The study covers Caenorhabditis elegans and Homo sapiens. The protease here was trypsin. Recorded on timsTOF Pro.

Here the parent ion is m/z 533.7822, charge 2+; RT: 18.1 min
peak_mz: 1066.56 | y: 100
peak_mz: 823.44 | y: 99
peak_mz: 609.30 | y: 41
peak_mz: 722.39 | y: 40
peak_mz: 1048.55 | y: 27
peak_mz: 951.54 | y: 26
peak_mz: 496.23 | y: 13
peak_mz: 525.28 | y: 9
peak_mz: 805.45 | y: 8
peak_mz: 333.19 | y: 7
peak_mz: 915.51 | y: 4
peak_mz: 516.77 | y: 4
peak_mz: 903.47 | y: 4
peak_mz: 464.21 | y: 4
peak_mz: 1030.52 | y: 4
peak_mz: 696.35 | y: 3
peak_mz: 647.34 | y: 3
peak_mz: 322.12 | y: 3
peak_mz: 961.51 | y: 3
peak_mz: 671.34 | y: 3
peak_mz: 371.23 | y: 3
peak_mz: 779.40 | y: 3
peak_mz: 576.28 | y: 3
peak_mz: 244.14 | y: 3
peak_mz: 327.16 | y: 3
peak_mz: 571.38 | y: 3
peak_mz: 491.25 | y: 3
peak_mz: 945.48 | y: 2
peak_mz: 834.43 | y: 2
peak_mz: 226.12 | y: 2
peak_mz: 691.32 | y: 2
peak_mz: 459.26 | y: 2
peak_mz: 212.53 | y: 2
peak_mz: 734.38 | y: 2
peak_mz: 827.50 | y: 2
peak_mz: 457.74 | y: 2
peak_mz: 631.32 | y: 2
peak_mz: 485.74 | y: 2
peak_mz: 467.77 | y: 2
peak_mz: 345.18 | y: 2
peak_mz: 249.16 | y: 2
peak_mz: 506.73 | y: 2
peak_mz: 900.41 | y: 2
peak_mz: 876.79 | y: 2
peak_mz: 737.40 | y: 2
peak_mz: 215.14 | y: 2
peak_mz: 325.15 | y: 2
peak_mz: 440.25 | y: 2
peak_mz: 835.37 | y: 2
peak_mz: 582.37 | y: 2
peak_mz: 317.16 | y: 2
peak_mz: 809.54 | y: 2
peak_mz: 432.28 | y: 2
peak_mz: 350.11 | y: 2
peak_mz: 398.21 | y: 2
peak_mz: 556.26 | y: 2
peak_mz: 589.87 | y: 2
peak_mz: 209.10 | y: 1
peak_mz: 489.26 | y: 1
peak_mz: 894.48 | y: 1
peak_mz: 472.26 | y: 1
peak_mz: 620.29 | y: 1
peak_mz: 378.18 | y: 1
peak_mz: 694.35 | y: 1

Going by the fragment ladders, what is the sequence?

The precursor sits at m/z 533.7822 with charge 2+, so the neutral mass is 1065.550 Da.

The y series is read from the C-terminus and starts from water plus a proton (19.018):
y2 333.19: +314.17 = a gap that could be K + W
y3 496.23: +163.04 = M(+31.99)
y4 609.30: +113.07 = L/I
y5 722.39: +113.09 = L/I
y6 823.44: +101.05 = T
y7 951.54: +128.10 = K
Difference between MH+ and the last y ion: 115.02 = D

b-ion ladder, read starting at the N-terminus, from a single proton (1.007):
b ion 345.18: +344.17 = a gap, left open
b ion 734.38: +389.20 = a gap, left open
What is left from the last b ion to MH+ less water: 314.17 = a gap that could be K + W

Combined: DKTLLM(diox)<gap 314.17>. These steps give only the mass of each gap. L = Leu or Ile.

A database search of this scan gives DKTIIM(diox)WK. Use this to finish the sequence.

Gap 314.17 -> WK (314.174)
The whole peptide comes to 1065.553 Da, against 1065.550 measured.

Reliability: very likely, 90%
What each peak is: 215.14: int TI, 226.12: b2-18, 327.16: b3-18, 333.19: y2, 345.18: b3, 440.25: b4-18, 491.25: int TIIM(diox), 496.23: y3, 525.28: precursor-17^2+, 609.30: y4, 722.39: y5, 734.38: b6, 823.44: y6, 951.54: y7, 1066.56: precursor